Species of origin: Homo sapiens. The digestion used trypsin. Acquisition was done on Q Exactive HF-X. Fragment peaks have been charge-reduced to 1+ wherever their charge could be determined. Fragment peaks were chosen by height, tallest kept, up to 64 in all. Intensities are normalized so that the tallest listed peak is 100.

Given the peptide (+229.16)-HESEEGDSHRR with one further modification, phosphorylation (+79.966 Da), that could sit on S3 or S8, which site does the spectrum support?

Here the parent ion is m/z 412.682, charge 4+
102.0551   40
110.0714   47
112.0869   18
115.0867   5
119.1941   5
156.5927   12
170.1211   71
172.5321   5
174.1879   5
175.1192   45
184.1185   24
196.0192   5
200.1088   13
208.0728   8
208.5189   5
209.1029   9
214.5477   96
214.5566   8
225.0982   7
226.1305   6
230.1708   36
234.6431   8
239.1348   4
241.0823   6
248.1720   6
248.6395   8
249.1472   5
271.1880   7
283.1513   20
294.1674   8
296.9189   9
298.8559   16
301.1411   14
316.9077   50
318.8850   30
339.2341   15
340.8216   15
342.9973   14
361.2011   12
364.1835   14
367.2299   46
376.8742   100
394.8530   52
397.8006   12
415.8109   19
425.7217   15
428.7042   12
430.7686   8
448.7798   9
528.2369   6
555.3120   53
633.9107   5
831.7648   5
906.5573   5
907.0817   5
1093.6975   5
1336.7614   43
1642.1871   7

S3 carries the modification: (+229.16)-HES(+79.97)EEGDSHRR. The ion evidence from y6 2+ at 364.1835 and y7 2+ at 428.7042 matches a modified S3 and not a modification on S8.

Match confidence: 99%
Peaks accounted for:
175.1192,y1 +R
234.6431,y3 2+ +HR
555.3120,y4 +S
364.1835,y6 2+ +GD
428.7042,y7 2+ +E
367.2299,b1 +(+229.16)-H
184.1185,b1 2+
248.6395,b2 2+ +E
226.1305,y3-NH3 2+
283.1513,b3-H3PO4 2+
339.2341,a1
102.0551,immonium E
110.0714,immonium H
112.0869,immonium R-NH3
230.1708,whole tag